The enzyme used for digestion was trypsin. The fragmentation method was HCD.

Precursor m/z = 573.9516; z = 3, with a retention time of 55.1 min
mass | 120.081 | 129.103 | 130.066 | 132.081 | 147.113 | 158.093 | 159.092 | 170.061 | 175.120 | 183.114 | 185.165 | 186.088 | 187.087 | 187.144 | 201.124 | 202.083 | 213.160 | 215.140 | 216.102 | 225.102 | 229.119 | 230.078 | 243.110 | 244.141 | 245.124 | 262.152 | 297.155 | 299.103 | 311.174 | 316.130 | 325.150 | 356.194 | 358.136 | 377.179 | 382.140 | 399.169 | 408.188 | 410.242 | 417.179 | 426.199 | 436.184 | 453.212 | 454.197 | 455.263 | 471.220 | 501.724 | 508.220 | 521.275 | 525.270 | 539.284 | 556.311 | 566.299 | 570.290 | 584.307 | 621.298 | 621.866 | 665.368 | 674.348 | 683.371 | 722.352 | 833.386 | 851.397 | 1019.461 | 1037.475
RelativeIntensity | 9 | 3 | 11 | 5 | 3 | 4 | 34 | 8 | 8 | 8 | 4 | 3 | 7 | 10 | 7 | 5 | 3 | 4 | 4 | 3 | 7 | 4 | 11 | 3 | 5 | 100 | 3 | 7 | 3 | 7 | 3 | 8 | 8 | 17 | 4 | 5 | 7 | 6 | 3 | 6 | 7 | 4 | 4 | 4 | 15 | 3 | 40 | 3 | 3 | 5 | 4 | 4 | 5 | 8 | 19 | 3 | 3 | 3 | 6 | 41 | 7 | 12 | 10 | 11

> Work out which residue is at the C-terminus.
R (arginine).

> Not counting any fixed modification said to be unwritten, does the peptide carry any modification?
The answer is no.

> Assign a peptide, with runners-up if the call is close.
* LDGGQLVWETLMDSR [99%]

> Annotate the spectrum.
  262.152 y2
  722.352 y6
  508.220 y4
  159.092 immonium W
  621.298 y5
  377.179 y3
  471.220 b5
  851.397 y7
  1037.475 y8
  243.110 int GGQ
  187.144 int TL-CO
  1019.461 y8-H2O
  584.307 b6
  356.194 int GGQL
  358.136 int DGGQ
  175.120 y1
  201.124 a2
  229.119 b2
  833.386 y7-H2O
  316.130 int WE
  683.371 b7
  426.199 y7++
  245.124 y2-NH3
  399.169 int WET-H2O
  454.197 b5-NH3
  453.212 b5-H2O
  158.093 y1-NH3
  185.165 int LV-CO
  566.299 b6-H2O
  556.311 a6
  230.078 int DGG
  215.140 int TL
  186.088 int GQ
  417.179 int WET
  213.160 int LV
  325.150 b4-H2O
  665.368 b7-H2O
  244.141 y2-H2O

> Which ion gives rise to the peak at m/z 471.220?
The peak at m/z 471.220 is assigned to b5, which represents the first 5 residues (LDGGQ), charge 1+.

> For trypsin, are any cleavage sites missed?
There are none.

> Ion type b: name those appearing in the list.
b2, b5, b6 and b7.

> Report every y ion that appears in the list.
y1, y2, y3, y4, y5, y6, y7 and y8.